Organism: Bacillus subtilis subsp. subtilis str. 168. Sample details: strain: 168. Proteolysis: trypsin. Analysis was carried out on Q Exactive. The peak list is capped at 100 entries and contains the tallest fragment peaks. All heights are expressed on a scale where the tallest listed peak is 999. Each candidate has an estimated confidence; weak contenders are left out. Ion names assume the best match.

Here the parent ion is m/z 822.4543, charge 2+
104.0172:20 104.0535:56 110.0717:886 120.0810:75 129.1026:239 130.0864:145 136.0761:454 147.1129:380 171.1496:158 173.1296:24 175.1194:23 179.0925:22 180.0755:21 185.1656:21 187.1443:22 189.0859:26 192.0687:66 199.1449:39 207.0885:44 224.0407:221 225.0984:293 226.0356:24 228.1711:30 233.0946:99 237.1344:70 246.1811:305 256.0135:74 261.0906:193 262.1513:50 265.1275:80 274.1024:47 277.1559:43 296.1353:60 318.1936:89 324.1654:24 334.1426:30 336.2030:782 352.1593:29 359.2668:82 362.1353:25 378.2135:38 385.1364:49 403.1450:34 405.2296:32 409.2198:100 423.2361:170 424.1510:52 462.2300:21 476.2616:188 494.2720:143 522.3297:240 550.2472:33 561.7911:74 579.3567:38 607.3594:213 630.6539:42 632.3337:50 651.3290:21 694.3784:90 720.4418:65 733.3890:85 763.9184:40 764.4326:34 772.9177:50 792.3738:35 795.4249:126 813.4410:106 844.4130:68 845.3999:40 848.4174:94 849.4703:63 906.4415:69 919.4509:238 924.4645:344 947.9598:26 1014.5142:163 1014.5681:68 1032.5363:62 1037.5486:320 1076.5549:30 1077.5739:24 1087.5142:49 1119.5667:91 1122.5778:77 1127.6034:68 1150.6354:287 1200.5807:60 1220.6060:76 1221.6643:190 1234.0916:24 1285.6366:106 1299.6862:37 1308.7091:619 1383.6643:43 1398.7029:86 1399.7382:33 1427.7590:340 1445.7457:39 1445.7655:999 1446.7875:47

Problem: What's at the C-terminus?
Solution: K, lysine.

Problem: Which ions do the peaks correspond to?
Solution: 147.11 y1, 246.18 y2, 359.27 y3, 522.33 y4, 694.38 y6, 795.42 y7, 924.46 y8, 1037.55 y9, 1150.64 y10, 1221.66 y11, 1308.71 y12, 1445.77 y13, 772.92 y14 2+, 199.14 b2, 336.20 b3, 423.24 b4, 494.27 b5, 607.36 b6, 720.44 b7, 849.47 b8, 1122.58 b11, 561.79 b11 2+, 1285.64 b12, 129.10 y1-H2O, 130.09 y1-NH3, 228.17 y2-H2O, 1427.76 y13-H2O, 763.92 y14-H2O 2+, 318.19 b3-H2O, 405.23 b4-H2O, 476.26 b5-H2O, 171.15 a2, 813.44 precursor-H2O 2+, 207.09 internal-HS-H2O, 225.10 internal-HS, 237.13 internal-VH, 274.10 internal-TGD, 277.16 internal-YL, 296.14 internal-HSA, 324.17 internal-VHS, 403.15 internal-ETGD, 409.22 internal-HSAL, 110.07 imm(H), 136.08 imm(Y)

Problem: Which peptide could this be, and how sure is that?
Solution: VVHSALLETGDYLVK, confident

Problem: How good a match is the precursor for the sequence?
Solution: The mass error is +0.6 ppm, as the calculated m/z is 822.4538.

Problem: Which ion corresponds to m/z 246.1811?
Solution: The identity of the m/z 246.1811 peak is y2: the last 2 residues (VK), charge 1+.